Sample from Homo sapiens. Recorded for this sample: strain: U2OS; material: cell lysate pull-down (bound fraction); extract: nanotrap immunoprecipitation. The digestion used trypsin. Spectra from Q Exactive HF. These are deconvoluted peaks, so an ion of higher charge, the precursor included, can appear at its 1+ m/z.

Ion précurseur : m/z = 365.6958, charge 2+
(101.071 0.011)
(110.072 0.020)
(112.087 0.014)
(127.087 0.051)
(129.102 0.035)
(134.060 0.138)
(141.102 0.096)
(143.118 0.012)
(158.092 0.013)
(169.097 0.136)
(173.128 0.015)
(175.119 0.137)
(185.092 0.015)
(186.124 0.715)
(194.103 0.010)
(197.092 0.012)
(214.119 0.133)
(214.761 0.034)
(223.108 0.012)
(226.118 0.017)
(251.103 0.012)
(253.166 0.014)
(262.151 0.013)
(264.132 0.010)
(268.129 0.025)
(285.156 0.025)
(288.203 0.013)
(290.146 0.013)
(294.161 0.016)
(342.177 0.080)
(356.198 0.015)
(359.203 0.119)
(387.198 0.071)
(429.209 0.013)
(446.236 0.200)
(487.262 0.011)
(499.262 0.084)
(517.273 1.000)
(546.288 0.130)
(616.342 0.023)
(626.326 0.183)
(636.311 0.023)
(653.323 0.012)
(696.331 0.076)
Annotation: 175.12: y1 +R | 262.15: y2 +S | 359.20: y3 +P | 446.24: y4 +S | 517.27: y5 +A | 616.34: y6 +V | 214.12: b2 +NV | 285.16: b3 +A | 158.09: y1-NH3 | 342.18: y3-NH3 | 429.21: y4-NH3 | 499.26: y5-H2O | 197.09: b2-NH3 | 268.13: b3-NH3 | 186.12: a2 | 185.09: int SP | 112.09: R-NH3 immonium
Candidate peptides:
1) NVASPSR | secure
Mods: none | Monoisotopic mass: 729.3770 Da | Precursor error: +0.1 ppm | Source protein: Dynamin-like GTPase OPA1, mitochondrial (OPA1, O60313) | Protein positions: 475-481 | Order not fixed by the main ion series: none